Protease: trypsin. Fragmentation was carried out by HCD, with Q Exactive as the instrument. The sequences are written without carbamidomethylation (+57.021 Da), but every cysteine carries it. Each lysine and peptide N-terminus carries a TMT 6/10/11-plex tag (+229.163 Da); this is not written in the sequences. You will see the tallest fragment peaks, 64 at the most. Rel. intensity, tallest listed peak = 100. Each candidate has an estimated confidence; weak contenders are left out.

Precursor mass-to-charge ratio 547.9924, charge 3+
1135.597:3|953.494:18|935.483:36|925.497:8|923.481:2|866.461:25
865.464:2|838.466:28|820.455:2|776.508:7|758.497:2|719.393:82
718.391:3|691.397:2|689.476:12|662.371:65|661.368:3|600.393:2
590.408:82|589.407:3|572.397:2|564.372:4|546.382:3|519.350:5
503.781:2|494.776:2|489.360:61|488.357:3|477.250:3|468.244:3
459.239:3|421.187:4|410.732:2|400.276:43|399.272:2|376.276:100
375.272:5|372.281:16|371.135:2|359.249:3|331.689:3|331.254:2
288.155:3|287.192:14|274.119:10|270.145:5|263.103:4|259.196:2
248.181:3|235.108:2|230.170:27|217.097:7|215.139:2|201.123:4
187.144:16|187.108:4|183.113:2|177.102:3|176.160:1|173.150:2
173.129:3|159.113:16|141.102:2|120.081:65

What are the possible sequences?
GIFN[+0.9840]GFSVTLK
Conf.: 98%
Close rivals: none in contention

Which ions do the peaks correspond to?
imm F	120.081
int. SV-CO	159.113
int. VT-CO	173.129
int. VT-H2O	183.113
int. SV	187.108
int. TL-CO	187.144
int. VT	201.123
int. TL	215.139
int. FS-H2O	217.097
intact tag	230.170
int. FS	235.108
a1	259.196
int. FN[+0.9840]	263.103
int. SVT-H2O	270.145
b1	287.192
int. SVT	288.155
y1-NH3	359.249
a2	372.281
y1	376.276
b2	400.276
y2	489.360
a3	519.350
y3-H2O	572.397
y3	590.408
b4	662.371
y4	689.476
a5	691.397
b5	719.393
y5-H2O	758.497
y5	776.508
a6	838.466
b6	866.461
a7	925.497
b7-H2O	935.483
b7	953.494
b9-H2O	1135.597

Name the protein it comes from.
Solute carrier family 25 member 3 (SLC25A3, Q00325), residues 102 to 112.